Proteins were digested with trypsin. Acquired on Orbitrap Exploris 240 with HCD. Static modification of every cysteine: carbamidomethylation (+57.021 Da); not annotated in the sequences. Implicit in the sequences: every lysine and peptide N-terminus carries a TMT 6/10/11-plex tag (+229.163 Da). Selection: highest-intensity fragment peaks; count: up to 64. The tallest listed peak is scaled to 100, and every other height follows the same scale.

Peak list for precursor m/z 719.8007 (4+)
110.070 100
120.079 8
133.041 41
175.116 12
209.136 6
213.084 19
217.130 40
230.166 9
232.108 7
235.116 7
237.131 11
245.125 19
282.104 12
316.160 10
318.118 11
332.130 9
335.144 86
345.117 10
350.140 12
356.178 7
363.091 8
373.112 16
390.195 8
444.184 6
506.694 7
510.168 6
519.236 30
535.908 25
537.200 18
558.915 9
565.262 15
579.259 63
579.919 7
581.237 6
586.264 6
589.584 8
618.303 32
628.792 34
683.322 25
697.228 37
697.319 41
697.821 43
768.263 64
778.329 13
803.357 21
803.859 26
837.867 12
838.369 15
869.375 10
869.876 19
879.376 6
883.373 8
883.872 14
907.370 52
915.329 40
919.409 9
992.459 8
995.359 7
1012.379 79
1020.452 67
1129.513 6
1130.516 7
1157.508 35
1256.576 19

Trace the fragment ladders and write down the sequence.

Precursor at m/z 719.8007 and 4+, hence neutral mass 2875.174 Da.

The y ions, taken from the C-terminus, build up from water plus a proton (19.018):
y1 175.116: +156.098 = R
y2 335.144: +160.028 = C(+57.02)
y4 537.200: +202.056 = perhaps D + S (order unknown)
y5 697.228: +160.028 = C(+57.02)
y6 768.263: +71.035 = A
y7 915.329: +147.066 = F
y8 1012.379: +97.050 = P
Step from the last y ion to MH+: 1863.80 = an unread stretch

b series, N-terminal end first, starting from the mass of a proton (1.007):
b1 390.195: +389.188 = C(+57.02) with the terminal +229.16
b2 519.236: +129.041 = E
b3 618.303: +99.067 = V
b4 778.329: +160.026 = C(+57.02)
b5 907.370: +129.041 = E
b6 1020.452: +113.082 = L/I
b7 1157.508: +137.056 = H
b8 1256.576: +99.068 = V

b 1256.576 plus y 1012.379 differs from the neutral mass plus two protons by 608.23 = an unread stretch

The steps fix CEVCELHV{608.23}PFAC{202.056}CR, where a mass stands for residues that they leave open. L stands for leucine or isoleucine, which have the same mass.

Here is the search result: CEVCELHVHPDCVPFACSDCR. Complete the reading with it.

- HPDC[+57.0215]V: calculated 608.238, observed 608.23
- SD: calculated 202.059, observed 202.056
The whole peptide comes to 2875.217 Da, against 2875.174 measured.

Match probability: 99%
Assigned peaks: 175.116 = y1, 335.144 = y2, 537.200 = y4, 697.228 = y5, 768.263 = y6, 915.329 = y7, 1012.379 = y8, 506.694 = y8^2+, 390.195 = b1, 519.236 = b2, 618.303 = b3, 778.329 = b4, 907.370 = b5, 1020.452 = b6, 1157.508 = b7, 579.259 = b7^2+, 1256.576 = b8, 628.792 = b8^2+, 697.319 = b9^2+, 803.357 = b11^2+, 535.908 = b11^3+, 883.373 = b12^2+, 318.118 = y2-NH3, 995.359 = y8-NH3, 879.376 = a5, 992.459 = a6, 1129.513 = a7, 209.136 = int(HV-CO), 213.084 = int(PD), 217.130 = int(PF-CO), 235.116 = int(HP), 237.131 = int(HV), 245.125 = int(PF), 316.160 = int(PFA), 350.140 = int(HPD), 363.091 = int(CSD), 373.112 = int(PDC), 510.168 = int(HPDC), 110.070 = imm H, 120.079 = imm F, 133.041 = imm C(cam), 230.166 = intact tag, 697.821 = b9^2+ isotope, 803.859 = b11^2+ isotope, 883.872 = b12^2+ isotope, 1130.516 = a7 isotope